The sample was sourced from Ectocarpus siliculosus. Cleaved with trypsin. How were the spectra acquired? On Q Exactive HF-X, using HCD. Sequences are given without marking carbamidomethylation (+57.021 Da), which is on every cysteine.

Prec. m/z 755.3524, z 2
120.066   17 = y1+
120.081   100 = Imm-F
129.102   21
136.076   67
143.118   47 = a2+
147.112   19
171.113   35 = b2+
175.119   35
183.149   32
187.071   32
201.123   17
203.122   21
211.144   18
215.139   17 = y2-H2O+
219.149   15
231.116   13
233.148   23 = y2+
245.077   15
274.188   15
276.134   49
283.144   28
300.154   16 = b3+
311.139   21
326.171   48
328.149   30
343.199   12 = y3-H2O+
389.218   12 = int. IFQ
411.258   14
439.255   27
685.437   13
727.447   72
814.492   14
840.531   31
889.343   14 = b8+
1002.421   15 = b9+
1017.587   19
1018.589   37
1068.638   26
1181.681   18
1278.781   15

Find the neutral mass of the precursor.
1508.690 Da, where the mass equals 2 times (m/z − 1.00728).

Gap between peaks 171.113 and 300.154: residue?
That is a gap of 129.041, so it matches glutamate (E) (residue mass 129.043).

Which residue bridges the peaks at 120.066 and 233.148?
The gap is 113.082, which matches leucine or isoleucine (L/I), residue mass 113.084.

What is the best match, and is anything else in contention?
GIEDETDEIFQLT
Estimated confidence: almost certain, 99%
Other possibilities: n/a